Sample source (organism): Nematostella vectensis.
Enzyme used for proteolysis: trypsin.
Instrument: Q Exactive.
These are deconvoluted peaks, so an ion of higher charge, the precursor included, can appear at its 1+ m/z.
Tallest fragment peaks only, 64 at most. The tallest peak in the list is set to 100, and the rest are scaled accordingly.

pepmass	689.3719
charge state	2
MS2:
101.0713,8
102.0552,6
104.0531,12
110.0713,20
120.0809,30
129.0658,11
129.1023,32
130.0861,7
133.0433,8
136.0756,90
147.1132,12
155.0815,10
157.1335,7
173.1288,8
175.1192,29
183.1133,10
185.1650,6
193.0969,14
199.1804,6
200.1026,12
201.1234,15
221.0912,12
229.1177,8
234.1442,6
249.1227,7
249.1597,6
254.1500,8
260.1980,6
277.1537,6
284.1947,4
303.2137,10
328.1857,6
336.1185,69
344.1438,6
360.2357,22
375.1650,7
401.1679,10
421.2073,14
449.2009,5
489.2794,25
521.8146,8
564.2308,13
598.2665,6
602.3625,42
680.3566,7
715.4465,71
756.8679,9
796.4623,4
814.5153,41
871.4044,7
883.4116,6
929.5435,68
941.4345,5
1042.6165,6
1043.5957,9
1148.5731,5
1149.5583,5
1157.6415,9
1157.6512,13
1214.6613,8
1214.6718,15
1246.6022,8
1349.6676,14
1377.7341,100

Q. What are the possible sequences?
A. YGDLDVLIEGKR (secure)

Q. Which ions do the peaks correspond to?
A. p 1377.7341 | immonium Y 136.0756 | y6 715.4465 | b3 336.1185 | y8 929.5435 | y5 602.3625 | y7 814.5153 | y1 175.1192 | y4 489.2794 | y3 360.2357 | DL-CO internal 201.1234 | y11 1214.6718 | a4 421.2073 | a2 193.0969 | b5 564.2308 | y10 1157.6512 | b2 221.0912 | y2 303.2137 | GDLD internal 401.1679 | DL internal 229.1177 | y9²⁺ 521.8146 | immonium E 102.0552 | y9 1042.6165 | LDV internal 328.1857 | DLD internal 344.1438 | b4 449.2009

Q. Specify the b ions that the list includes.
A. b2, b3, b4 and b5.